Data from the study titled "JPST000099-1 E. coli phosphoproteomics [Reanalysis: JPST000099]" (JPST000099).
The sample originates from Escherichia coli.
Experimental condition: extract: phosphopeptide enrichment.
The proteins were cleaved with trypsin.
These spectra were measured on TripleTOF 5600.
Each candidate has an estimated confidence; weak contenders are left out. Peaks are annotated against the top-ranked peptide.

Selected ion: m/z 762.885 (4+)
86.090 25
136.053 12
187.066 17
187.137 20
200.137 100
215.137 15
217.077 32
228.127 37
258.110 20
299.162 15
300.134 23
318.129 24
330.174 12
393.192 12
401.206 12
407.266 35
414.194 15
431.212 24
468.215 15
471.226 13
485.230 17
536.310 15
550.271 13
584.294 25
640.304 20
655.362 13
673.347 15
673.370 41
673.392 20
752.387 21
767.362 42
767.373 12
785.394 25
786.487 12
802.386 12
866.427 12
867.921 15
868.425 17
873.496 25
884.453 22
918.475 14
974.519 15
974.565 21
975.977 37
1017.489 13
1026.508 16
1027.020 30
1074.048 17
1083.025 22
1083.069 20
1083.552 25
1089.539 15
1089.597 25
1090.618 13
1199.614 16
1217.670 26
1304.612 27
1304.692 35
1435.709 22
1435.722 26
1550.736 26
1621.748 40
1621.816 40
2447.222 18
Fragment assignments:
- 407.266: y3+
- 536.310: y4+
- 673.370: y5+
- 873.496: y7+
- 974.519: y8+
- 1089.539: y9+
- 1435.709: y12+
- 1550.736: y13+
- 1621.748: y14+
- 867.921: y15++
- 975.977: y17++
- 1083.025: y19++
- 414.194: b4+
- 485.230: b5+
- 584.294: b6+
- 785.394: b8+
- 884.453: b9+
- 655.362: y5-H2O+
- 1199.614: y10-H2O+
- 767.362: y13-NH3++
- 802.386: y14-H2O++
- 1017.489: y18-H2O++
- 2447.222: y22-H2O+
- 468.215: b5-NH3+
- 767.373: b8-H2O+
- 866.427: b9-H2O+
- 200.137: a2+
- 258.110: int(ADA)
- 318.129: int(TDT)
- 401.206: int(DTIA)
- 431.212: int(LTDT)
- 868.425: y15++ iso1
Possible peptides:
1) NIADAVNSVLTDTIADMSQDTSIHEFIK (confidence 99%)
Modifications: none
Calculated mass: 3047.4757 Da
Intensity explained: 53%
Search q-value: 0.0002
From protein: Uncharacterized lipoprotein YajG (yajG, P0ADA5)
Location: 161-188
Species: Escherichia coli
Measured neutral mass: 3047.511 Da